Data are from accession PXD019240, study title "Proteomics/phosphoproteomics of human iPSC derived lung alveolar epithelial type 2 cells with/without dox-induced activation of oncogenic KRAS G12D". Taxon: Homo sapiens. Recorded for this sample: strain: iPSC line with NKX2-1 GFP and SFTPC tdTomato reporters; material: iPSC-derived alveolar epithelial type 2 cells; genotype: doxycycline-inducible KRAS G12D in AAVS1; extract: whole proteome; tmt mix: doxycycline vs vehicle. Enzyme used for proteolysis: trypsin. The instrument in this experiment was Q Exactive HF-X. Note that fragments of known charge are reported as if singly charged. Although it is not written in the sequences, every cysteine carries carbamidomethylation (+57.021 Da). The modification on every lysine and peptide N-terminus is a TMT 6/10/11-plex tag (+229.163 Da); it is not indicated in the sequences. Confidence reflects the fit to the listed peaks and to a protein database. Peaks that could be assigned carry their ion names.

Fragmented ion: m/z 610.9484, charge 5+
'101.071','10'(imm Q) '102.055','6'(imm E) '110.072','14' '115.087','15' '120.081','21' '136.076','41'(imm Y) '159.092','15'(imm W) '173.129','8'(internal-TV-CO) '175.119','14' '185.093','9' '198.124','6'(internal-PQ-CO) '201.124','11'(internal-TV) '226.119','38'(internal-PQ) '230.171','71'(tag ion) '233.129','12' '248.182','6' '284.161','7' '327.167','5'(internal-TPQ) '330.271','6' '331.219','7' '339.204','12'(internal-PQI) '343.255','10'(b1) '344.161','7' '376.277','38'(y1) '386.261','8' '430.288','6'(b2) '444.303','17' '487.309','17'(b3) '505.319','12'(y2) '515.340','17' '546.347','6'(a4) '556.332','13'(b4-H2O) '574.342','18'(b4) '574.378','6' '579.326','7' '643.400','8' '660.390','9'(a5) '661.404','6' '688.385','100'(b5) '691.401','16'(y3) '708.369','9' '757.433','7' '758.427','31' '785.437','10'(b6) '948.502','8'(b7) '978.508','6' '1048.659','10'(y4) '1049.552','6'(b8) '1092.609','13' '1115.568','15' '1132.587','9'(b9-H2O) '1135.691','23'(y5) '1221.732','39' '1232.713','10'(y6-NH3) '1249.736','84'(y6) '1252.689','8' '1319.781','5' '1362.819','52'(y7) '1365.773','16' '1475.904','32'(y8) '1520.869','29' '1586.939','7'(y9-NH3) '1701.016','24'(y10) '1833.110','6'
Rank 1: LSGSNPYTTVTPQIINSKWEK
Estimated confidence: 99%
Modifications: only the fixed ones | Molecular formula: C130[13C]12H227N30[15N]3O40 | Calculated monoisotopic mass: 3049.7057 Da | Share of listed intensity explained: 67% | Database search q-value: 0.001 | Protein match: Alpha-actinin-4 (ACTN4, O43707) | Position in protein: 605-625 | Taxon: Homo sapiens | Precursor neutral mass: 3049.706 Da | Order not shown by the fragments: T9-T11, P12-Q13